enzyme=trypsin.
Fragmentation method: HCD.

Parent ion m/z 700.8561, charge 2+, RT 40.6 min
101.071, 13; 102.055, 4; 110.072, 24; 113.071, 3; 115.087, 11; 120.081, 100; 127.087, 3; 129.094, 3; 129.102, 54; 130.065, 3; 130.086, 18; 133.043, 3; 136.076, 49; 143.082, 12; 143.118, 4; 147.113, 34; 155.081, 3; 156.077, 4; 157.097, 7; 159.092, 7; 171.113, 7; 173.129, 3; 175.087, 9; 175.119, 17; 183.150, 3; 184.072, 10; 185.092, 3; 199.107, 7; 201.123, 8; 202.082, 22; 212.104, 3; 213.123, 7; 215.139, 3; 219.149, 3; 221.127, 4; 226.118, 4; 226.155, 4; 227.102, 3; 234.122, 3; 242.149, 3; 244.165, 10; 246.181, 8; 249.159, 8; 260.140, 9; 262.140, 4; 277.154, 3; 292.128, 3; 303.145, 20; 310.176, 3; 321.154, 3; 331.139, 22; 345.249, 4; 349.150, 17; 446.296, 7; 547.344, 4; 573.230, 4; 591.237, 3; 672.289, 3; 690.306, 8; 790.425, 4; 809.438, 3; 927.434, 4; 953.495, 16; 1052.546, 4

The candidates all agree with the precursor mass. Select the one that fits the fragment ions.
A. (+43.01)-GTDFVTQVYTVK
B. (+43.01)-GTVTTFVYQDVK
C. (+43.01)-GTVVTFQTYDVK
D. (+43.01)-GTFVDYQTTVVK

Chosen: D ((+43.01)-GTFVDYQTTVVK). Counting the matched b and y ions gives 3 for A, 3 for B, 3 for C and 8 for D.

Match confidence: very high
Peak labels: 101.07 immonium Q | 120.08 immonium F | 129.10 y1-H2O | 130.09 y1-NH3 | 136.08 immonium Y | 147.11 y1 | 173.13 int. TV-CO | 184.07 b2-H2O | 201.12 int. TV | 202.08 b2 | 246.18 y2 | 292.13 int. YQ | 321.15 a3 | 331.14 b3-H2O | 345.25 y3 | 349.15 b3 | 446.30 y4 | 547.34 y5 | 953.50 y8